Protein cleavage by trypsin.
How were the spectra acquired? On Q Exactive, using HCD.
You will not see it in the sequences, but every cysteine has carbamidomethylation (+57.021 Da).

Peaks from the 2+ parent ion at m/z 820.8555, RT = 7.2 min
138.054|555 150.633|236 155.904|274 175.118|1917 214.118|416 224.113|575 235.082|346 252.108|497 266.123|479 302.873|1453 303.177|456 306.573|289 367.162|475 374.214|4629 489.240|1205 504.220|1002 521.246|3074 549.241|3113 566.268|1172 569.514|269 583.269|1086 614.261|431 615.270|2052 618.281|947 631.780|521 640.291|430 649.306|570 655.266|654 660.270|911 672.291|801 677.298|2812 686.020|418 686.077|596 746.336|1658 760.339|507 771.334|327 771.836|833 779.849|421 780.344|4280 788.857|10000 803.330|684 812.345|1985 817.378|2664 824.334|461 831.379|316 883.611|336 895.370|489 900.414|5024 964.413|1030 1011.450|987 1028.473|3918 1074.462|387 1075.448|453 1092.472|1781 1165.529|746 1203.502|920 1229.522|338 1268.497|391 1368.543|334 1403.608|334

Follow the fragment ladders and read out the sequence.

The precursor, m/z 820.8555 with charge state 2+, has neutral mass 1639.696 Da.

y series, C-terminal end first, starting from the mass of water plus a proton (19.018):
y1 175.118: +156.100 = R
y2 303.177: +128.059 = Q
y3 374.214: +71.037 = A
y4 489.240: +115.026 = D
y5 618.281: +129.041 = E
y6 746.336: +128.055 = Q
y7 817.378: +71.042 = A
y8 964.413: +147.035 = M(+15.99)
y9 1092.472: +128.059 = Q
y10 1229.522: +137.050 = H
Delta mass, final y ion to intact peptide (MH+): 411.18 = a gap of unknown composition

b series (read from the N-terminus; start 1.007, a proton):
b? 549.241: +548.234 = a gap of unknown composition
b? 677.298: +128.057 = Q
b? 824.334: +147.036 = M(+15.99)
b? 895.370: +71.036 = A

These singly charged ions give only part of the sequence: [411.18]HQM(ox)AQEDAQR.

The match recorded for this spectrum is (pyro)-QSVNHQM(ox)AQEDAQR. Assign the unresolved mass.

411.18: (pyro)-QSVN, 411.175 by calculation
Whole peptide: calculated 1639.701 Da, measured 1639.696.

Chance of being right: 0.99
Explained peaks:
y1: 175.118
y2: 303.177
y3: 374.214
y4: 489.240
y5: 618.281
y6: 746.336
y7: 817.378
y8: 964.413
y9: 1092.472
y10: 1229.522
y10++: 615.270
y11++: 672.291
b5: 549.241
b6: 677.298
b7: 824.334
b8: 895.370
y8-CH4SO: 900.414
y9-CH4SO: 1028.473
y9-H2O: 1074.462
y9-NH3: 1075.448
y10-CH4SO: 1165.529
y10-CH4SO++: 583.269
y11-CH4SO++: 640.291
b6-NH3: 660.270
b7-CH4SO: 760.339
b11-CH4SO: 1203.502
a5: 521.246
a6: 649.306
p-CH4SO++: 788.857
p-NH3++: 812.345